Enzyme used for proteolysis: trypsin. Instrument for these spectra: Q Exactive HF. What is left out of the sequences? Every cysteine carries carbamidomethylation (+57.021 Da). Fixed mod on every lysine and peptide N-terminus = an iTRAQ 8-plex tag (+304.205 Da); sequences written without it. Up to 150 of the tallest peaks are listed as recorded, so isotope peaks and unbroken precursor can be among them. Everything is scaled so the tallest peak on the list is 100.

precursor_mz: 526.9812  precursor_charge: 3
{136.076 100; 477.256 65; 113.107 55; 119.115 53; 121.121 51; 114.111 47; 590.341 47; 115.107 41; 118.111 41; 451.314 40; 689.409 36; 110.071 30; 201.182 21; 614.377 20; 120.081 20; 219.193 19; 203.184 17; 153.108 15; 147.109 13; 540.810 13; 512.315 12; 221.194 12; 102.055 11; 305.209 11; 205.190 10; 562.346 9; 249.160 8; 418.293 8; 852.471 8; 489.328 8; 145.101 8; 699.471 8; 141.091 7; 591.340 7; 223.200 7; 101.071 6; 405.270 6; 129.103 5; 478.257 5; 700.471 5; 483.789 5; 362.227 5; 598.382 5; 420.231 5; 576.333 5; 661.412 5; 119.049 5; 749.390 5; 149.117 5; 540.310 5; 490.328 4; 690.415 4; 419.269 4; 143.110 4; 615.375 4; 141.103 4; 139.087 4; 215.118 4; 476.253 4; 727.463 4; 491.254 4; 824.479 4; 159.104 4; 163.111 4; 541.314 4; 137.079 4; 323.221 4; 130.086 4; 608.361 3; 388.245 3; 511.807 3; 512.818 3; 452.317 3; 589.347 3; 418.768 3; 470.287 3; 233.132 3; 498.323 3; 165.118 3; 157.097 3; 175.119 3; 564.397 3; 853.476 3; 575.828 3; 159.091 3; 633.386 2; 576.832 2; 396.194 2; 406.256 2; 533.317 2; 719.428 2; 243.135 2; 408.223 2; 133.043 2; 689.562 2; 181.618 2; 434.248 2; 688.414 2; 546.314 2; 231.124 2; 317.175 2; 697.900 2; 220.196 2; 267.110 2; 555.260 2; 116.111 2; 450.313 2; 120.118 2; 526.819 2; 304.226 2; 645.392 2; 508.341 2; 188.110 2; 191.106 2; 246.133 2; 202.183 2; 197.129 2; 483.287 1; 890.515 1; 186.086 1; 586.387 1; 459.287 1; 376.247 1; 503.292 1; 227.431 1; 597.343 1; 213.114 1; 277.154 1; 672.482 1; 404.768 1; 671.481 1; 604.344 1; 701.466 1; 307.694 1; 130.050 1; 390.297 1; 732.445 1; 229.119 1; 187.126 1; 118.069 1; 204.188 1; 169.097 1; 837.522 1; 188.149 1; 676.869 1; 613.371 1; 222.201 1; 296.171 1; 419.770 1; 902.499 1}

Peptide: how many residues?
Length: 8 residues.

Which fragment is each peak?
* 136.076 = imm. Y
* 477.256 = b2
* 113.107 = reporter
* 119.115 = reporter
* 121.121 = reporter
* 114.111 = reporter
* 590.341 = b3
* 115.107 = reporter
* 118.111 = reporter
* 451.314 = y1
* 689.409 = b4
* 614.377 = y2
* 305.209 = cleaved tag
* 562.346 = a3
* 249.160 = YI-CO internal
* 852.471 = b5
* 591.340 = b3 iso1
* 478.257 = b2 iso1
* 362.227 = b1
* 661.412 = a4
* 690.415 = b4 iso1
* 727.463 = y3
* 824.479 = a5
* 137.079 = imm. Y iso1
* 452.317 = y1 iso1
* 853.476 = b5 iso1
* 116.111 = reporter
* 120.118 = reporter
* 890.515 = y4
* 597.343 = y2-NH3
* 277.154 = YI internal
* 307.694 = y2^2+
* 229.119 = DI internal

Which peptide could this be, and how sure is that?
GDIVYIYK
ID confidence: 99%

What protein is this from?
Sorbin and SH3 domain containing 1 (SORBS1, A0A452EHG9), residues 815 to 822; the same sequence is also encoded elsewhere (other genes: 10).

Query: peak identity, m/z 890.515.
What appears at m/z 890.515 is y4, namely the last 4 residues (YIYK), charge 1+.

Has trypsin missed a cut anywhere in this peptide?
Missed sites: 0.

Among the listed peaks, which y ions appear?
y1, y2, y3 and y4.